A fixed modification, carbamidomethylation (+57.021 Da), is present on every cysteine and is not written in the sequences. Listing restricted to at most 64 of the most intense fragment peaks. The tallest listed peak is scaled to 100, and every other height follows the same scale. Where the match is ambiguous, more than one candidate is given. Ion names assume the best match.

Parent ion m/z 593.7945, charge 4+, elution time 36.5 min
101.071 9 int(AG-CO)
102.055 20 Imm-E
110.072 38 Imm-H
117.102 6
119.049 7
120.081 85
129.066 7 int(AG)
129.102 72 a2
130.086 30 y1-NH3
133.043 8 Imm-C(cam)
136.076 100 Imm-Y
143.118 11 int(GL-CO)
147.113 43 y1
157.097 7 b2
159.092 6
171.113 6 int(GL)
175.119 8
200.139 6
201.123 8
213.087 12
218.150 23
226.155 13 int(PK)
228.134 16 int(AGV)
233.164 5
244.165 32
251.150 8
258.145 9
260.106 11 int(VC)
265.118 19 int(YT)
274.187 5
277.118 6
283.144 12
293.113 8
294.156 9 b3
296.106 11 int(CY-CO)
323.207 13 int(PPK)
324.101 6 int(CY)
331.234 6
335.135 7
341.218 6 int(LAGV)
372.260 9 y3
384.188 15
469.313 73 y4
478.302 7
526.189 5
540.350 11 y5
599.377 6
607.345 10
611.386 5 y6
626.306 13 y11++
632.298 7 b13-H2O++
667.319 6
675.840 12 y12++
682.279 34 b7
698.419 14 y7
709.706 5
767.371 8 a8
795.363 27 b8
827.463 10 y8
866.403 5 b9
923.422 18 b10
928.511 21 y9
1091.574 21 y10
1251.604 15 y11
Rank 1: GVHN[Deamidated]SEGLAGVVCYTESAAPPKK
Conf.: strong
Alternatives: none
Chemical formula: C102H162N28O35S
Precursor error: +0.5 ppm
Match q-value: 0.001

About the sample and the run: Peptides were produced with trypsin as the protease. The experiment used Q Exactive HF-X as its mass spectrometer.